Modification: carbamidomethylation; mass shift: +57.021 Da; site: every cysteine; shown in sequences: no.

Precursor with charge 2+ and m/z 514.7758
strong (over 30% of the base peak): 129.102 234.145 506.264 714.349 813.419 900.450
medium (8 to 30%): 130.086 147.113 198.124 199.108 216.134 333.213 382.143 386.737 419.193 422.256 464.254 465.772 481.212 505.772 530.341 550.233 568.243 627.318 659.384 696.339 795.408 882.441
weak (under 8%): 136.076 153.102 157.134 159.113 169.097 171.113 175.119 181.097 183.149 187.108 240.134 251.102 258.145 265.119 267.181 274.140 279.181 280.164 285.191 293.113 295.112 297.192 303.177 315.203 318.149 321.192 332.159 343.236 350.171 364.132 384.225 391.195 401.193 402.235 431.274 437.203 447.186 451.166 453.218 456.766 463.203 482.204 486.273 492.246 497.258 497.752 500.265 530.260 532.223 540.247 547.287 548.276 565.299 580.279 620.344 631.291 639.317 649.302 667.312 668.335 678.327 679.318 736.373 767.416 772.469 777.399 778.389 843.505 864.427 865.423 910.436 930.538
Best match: KSVSYMVSK, confident, 99%
Mods: none
Measured neutral mass: 1027.537 Da
Order not fixed by the main ion series: none
Fragment matches: y1 (147.113), y2 (234.145), y3 (333.213), y4 (464.254), y5 (627.318), y6 (714.349), y7 (813.419), y8 (900.450), b2 (216.134), b3 (315.203), b4 (402.235), b5 (565.299), b6 (696.339), b7 (795.408), b8 (882.441), y1-H2O (129.102), y1-NH3 (130.086), b2-H2O (198.124), b2-NH3 (199.108), b3-H2O (297.192), b4-H2O (384.225), b5-H2O (547.287), b5-NH3 (548.276), b6-H2O (678.327), b6-NH3 (679.318), b7-H2O (777.399), b7-NH3 (778.389), b8-H2O (864.427), a7 (767.416), precursor-H2O(2+) (505.772), precursor-NH3(2+) (506.264), internal SY (251.102), internal SVS (274.140), internal YM (295.112), internal MVS (318.149), internal VSY-H2O (332.159), internal VSY (350.171), internal SYM-H2O (364.132), internal SYM (382.143), internal SVSY (437.203), internal VSYM (481.212), immonium Y (136.076)
Likely interfering peptide: VSALEVKQR, charge 2, m/z 515.31; its peaks: y1 (175.119), b2 (187.108), b3 (258.145), y2 (303.177), y3 (431.274), y4 (530.341), y5 (659.384), y6 (772.469), y7 (843.505), y8 (930.538)

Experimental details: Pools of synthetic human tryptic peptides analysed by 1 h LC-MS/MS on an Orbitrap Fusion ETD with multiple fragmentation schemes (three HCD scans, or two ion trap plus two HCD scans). The sample: run type: standard. The technique used to fragment the peptides was HCD. No biological sample was used; the peptides were synthesised.